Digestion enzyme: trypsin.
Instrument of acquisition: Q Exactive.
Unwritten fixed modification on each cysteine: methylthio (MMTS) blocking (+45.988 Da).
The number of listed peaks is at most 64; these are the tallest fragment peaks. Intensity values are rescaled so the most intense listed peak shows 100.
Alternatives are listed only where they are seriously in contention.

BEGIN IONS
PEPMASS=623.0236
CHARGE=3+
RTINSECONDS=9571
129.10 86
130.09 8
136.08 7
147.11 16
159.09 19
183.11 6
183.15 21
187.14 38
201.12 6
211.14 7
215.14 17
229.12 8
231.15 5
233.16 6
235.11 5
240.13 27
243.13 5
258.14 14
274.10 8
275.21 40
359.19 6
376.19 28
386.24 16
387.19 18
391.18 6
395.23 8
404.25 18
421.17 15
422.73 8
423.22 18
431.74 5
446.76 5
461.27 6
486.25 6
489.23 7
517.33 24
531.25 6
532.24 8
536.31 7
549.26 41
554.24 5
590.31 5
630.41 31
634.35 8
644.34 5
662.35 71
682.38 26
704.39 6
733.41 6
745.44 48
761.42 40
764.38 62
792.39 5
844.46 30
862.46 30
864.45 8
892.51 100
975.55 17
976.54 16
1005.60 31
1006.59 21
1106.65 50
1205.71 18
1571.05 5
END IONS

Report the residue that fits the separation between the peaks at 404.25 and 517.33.
Measured gap 113.08 versus residue mass 113.08: a match to leucine or isoleucine (L/I).

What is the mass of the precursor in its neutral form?
By the relation M = (m/z − 1.00728) × 3, M is 1866.049 Da.

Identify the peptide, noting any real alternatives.
KFSADIVTLFDLIEKK (0.99)

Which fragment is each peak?
- 129.10: y1-H2O
- 130.09: y1-NH3
- 147.11: y1
- 183.11: int VT-H2O
- 187.14: int TL-CO
- 201.12: int VT
- 215.14: int TL
- 229.12: int DI
- 235.11: int FS
- 240.13: int EK-H2O
- 243.13: int IE
- 258.14: int EK
- 274.10: int SAD
- 275.21: y2
- 376.19: int LFD
- 386.24: y3-H2O
- 387.19: int SADI
- 404.25: y3
- 421.17: int FSAD
- 422.73: b8-H2O²⁺
- 423.22: b8-NH3²⁺
- 431.74: b8²⁺
- 446.76: y7²⁺
- 461.27: int VTLF
- 517.33: y4
- 531.25: b5-H2O
- 532.24: b5-NH3
- 549.26: b5
- 630.41: y5
- 644.34: b6-H2O
- 662.35: b6
- 745.44: y6
- 761.42: b7
- 844.46: b8-H2O
- 862.46: b8
- 892.51: y7
- 975.55: b9
- 1005.60: y8
- 1106.65: y9
- 1205.71: y10

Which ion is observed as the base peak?
You are looking at y7 at m/z 892.51, which corresponds to the last 7 residues (FDLIEKK), charge 1+.

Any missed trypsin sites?
The peptide has 2, after K1 and K15.